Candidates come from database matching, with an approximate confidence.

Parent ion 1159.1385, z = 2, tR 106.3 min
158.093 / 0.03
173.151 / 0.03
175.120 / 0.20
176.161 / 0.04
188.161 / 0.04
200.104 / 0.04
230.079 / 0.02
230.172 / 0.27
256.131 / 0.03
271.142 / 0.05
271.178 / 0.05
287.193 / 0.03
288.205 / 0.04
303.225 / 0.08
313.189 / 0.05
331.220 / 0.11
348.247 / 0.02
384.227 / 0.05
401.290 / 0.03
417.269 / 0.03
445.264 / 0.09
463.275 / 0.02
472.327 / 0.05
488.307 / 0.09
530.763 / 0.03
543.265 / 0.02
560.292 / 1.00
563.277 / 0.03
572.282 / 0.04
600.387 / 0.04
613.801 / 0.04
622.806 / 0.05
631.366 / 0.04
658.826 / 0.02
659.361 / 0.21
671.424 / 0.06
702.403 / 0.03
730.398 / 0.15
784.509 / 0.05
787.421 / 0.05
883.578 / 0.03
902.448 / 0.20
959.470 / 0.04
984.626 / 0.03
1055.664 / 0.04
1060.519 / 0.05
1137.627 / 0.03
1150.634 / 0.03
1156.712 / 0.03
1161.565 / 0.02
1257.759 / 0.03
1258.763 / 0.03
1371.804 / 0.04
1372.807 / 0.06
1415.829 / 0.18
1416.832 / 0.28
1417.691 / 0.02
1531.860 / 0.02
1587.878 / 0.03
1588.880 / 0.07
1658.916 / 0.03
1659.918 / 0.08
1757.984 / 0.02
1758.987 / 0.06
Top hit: [TMT6plex]-TNDVAGDGTTTATVLAQAIIR (0.99)
PTMs: a TMT 6/10/11-plex tag on the N-terminus; Chemical formula: C95[13C]4H170N27[15N]O35; Theoretical neutral mass: 2316.2488 Da; Intensity explained: 81%; Backbone bonds with an ion: 20 of 20; Protein match: Chaperonin GroEL (groEL, B8FNT7); Protein's organism: Desulfitobacterium hafniense; Measured neutral mass: 2316.262 Da; Order not fixed by the main ion series: none
Ion assignments: [(175.12, "y1+"), (288.21, "y2+"), (401.29, "y3+"), (472.33, "y4+"), (600.39, "y5+"), (671.42, "y6+"), (784.51, "y7+"), (883.58, "y8+"), (984.63, "y9+"), (1055.66, "y10+"), (1156.71, "y11+"), (1257.76, "y12+"), (1415.83, "y14+"), (1587.88, "y16+"), (1658.92, "y17+"), (1757.98, "y18+"), (331.22, "b1+"), (445.26, "b2+"), (560.29, "b3+"), (659.36, "b4+"), (730.40, "b5+"), (787.42, "b6+"), (902.45, "b7+"), (959.47, "b8+"), (1060.52, "b9+"), (1161.57, "b10+"), (158.09, "y1-NH3+"), (271.18, "y2-NH3+"), (543.27, "b3-NH3+"), (303.23, "a1+"), (417.27, "a2+"), (631.37, "a4+"), (702.40, "a5+"), (1150.63, "precursor-NH3++"), (200.10, "AQ internal"), (230.08, "ND internal"), (271.14, "AQA internal"), (313.19, "LAQ internal"), (384.23, "LAQA internal"), (230.17, "intact tag"), (1258.76, "y12+ isotope"), (1416.83, "y14+ isotope")]

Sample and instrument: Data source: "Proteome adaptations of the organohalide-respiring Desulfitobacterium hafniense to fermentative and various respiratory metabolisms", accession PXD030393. The sample originates from Desulfitobacterium hafniense DCB-2. Sample conditions: strain: DCB-2; material: cells; extract: OFF-Gel peptide fraction; fraction: 01. Proteins were subjected to digestion with trypsin. The peptide ions were fragmented by HCD; the mass spectrometer was Orbitrap Fusion Lumos.